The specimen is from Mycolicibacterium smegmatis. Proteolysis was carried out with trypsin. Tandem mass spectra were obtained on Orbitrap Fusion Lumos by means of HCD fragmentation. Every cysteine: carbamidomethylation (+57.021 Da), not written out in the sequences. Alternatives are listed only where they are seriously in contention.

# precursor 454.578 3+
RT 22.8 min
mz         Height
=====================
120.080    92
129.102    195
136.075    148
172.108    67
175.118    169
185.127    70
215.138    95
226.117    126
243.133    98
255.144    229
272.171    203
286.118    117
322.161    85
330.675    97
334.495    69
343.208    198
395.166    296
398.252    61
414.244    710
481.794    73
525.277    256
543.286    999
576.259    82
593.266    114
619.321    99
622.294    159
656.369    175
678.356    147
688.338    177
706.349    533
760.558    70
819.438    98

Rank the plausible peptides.
AGHEPTLIEAAPR
Confidence: very high

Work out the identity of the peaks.
y3²⁺ at 172.108; y1 at 175.118; int(TL) at 215.138; int(IE) at 243.133; y2-NH3 at 255.144; y2 at 272.171; y3 at 343.208; b4 at 395.166; y4 at 414.244; y5-H2O at 525.277; y5 at 543.286; b6 at 593.266; y6 at 656.369; a7 at 678.356; b7-H2O at 688.338; b7 at 706.349; b8 at 819.438

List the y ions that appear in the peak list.
y1, y2, y3, y4, y5 and y6.

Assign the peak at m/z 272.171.
Peak at m/z 272.171, assigned y2: the last 2 residues (PR), charge 1+.

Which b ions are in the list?
b4, b6, b7 and b8.

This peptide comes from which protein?
Monooxygenase (MSMEG_1980, A0QTV6), residues 22 to 34.